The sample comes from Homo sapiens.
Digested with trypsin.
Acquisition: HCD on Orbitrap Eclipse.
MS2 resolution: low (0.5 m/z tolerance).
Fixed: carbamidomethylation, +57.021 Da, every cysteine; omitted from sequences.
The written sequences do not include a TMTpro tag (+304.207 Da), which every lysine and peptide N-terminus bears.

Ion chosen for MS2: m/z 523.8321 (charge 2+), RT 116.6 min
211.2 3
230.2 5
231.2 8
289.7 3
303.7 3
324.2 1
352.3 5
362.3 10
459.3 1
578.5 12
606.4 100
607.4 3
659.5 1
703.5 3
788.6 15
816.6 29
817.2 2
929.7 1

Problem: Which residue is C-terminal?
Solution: That is valine (V).

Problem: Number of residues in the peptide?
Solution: The peptide is 7 residues long.

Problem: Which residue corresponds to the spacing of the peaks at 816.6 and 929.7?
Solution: Peak-to-peak difference 113.1; matches leucine or isoleucine (L/I), residue mass 113.1.

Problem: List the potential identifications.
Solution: GPFPIIV [99%]

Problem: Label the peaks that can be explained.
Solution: 231.2 is y2 | 362.3 is b1 | 459.3 is b2 | 578.5 is a3 | 606.4 is b3 | 607.4 is b3 M+1 | 703.5 is b4 | 788.6 is a5 | 816.6 is b5 | 929.7 is b6

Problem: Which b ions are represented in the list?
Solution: b1, b2, b3, b4, b5 and b6.

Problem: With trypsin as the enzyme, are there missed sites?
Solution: Missed cleavages: none.

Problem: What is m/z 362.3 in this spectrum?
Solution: The ion b1 gives the peak at m/z 362.3; it corresponds to the first residue (G), charge 1+.

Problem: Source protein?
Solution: Beta-casein (CSN2, P02666, Bos taurus), residues 218 to 224.